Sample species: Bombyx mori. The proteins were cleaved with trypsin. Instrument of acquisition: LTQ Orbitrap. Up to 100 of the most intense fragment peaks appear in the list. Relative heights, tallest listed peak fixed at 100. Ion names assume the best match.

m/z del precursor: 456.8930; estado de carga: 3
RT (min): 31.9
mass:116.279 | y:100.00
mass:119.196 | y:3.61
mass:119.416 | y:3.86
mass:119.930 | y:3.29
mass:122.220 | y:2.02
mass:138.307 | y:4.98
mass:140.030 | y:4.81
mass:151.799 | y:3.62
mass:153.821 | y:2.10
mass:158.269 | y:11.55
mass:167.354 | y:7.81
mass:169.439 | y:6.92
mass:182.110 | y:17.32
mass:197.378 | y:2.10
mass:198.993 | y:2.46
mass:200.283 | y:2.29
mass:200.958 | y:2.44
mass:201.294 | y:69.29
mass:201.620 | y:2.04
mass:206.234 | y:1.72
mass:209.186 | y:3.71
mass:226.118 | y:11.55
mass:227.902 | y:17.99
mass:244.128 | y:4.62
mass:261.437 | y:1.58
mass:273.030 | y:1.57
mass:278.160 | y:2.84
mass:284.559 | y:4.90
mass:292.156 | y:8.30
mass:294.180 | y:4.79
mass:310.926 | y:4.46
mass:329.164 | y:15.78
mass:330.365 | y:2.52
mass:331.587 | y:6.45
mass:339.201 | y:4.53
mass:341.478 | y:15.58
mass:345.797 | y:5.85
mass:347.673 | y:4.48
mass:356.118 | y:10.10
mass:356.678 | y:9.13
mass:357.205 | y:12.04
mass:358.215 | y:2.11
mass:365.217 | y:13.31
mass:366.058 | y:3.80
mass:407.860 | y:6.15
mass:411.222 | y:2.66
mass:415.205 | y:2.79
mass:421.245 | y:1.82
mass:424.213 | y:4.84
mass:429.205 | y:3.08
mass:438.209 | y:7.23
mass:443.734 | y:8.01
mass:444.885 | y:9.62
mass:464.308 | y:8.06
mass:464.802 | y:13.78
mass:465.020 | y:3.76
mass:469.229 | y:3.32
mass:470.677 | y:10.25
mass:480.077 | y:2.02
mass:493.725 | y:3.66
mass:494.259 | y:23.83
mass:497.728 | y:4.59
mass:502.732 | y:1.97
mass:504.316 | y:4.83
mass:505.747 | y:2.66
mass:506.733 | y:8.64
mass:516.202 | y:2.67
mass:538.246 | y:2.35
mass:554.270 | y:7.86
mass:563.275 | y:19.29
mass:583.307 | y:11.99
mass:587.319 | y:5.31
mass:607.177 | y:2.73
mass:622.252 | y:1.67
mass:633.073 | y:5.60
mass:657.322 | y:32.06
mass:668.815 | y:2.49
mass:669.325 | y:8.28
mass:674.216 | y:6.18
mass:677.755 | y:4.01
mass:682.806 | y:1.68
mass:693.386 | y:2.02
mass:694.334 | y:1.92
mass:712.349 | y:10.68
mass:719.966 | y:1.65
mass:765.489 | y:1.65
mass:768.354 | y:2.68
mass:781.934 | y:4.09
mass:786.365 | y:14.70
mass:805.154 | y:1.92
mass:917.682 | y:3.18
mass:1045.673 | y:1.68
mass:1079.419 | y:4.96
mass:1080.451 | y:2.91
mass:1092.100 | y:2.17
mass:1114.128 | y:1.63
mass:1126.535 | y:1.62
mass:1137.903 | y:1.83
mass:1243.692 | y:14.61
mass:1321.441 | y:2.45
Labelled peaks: {"294.18": "y2+ +FK", "365.22": "y3+ +A", "494.26": "y4+ +E", "657.32": "y5+ +Y", "329.16": "y5++", "786.37": "y6+ +E", "506.73": "y8++ +PQ[Deamidated]", "563.28": "y9++ +L", "244.13": "b2+ +DK", "583.31": "b5+ +LPQ[Deamidated]", "292.16": "b5++", "712.35": "b6+ +E", "356.68": "b6++", "438.21": "b7++ +Y", "502.73": "b8++ +E", "538.25": "b9++ +A", "768.35": "y6-H2O+", "497.73": "y8-H2O++", "554.27": "y9-H2O++", "226.12": "b2-H2O+", "339.20": "b3-H2O+", "694.33": "b6-H2O+", "347.67": "b6-H2O++", "429.21": "b7-H2O++", "493.73": "b8-H2O++", "469.23": "int(LPQ[Deamidated]E)"}
Candidate: DKLPQ[Deamidated]EYEAFK
Estimated confidence: good
Modifications: deamidation on Q5; Molecular formula: C63H93N13O21; Calculated monoisotopic mass: 1367.6609 Da; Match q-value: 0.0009; Protein's organism: Bombyx mori; Observed mass: 1367.657 Da; Stretches of unproven order: D1-K2, P4-Q5, F10-K11